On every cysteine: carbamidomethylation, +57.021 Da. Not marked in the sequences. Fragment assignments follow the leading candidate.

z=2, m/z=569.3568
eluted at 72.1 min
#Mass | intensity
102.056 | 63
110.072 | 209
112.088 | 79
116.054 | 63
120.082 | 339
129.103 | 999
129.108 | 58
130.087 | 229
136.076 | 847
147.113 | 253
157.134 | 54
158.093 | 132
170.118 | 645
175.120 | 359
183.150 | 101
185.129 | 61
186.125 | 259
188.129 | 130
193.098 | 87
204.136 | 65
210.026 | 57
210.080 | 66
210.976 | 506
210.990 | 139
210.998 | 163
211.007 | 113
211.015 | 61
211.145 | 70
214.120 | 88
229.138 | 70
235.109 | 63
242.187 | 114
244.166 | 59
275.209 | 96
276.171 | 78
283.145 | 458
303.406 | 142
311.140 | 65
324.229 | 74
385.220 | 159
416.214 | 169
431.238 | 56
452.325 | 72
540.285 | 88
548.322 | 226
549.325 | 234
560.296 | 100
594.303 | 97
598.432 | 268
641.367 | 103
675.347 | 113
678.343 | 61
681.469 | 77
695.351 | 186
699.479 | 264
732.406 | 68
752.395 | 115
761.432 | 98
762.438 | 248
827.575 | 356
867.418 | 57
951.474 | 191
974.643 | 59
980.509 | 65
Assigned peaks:
- immonium F, 120.082
- y(1)-18, 129.103
- y(1)-17, 130.087
- immonium Y, 136.076
- y(1), 147.113
- y(2), 275.209
- a(2), 283.145
- b(2), 311.140
- int(PLL), 324.229
- int(PLLK), 452.325
- b(4), 540.285
- y(5), 598.432
- y(6)-18, 681.469
- y(6), 699.479
- b(6)-18, 732.406
- y(7), 827.575
- y(8), 974.643
Ranking:
- YFKTPLLKK - high
Monoisotopic mass: 1136.6958 Da | Precursor error: +2.9 ppm | Share of listed intensity explained: 42% | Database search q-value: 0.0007 | Protein: Probable cytochrome P450 12a5, mitochondrial (Cyp12a5, Q9VE01) | Residues: 263-271 | Species: Drosophila melanogaster | Neutral mass: 1136.699 Da | Residues whose order the peaks leave open: P5-L7
Probably co-isolated: RLDLYATER, charge 2, m/z 568.81; its peaks: y(1) 175.120, b(3) 385.220, y(6) 752.395, y(7) 867.418, y(8) 980.509

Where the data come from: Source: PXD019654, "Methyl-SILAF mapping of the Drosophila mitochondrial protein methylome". Organism of origin: Drosophila melanogaster. Digest: trypsin. MS2 fragmentation method: HCD.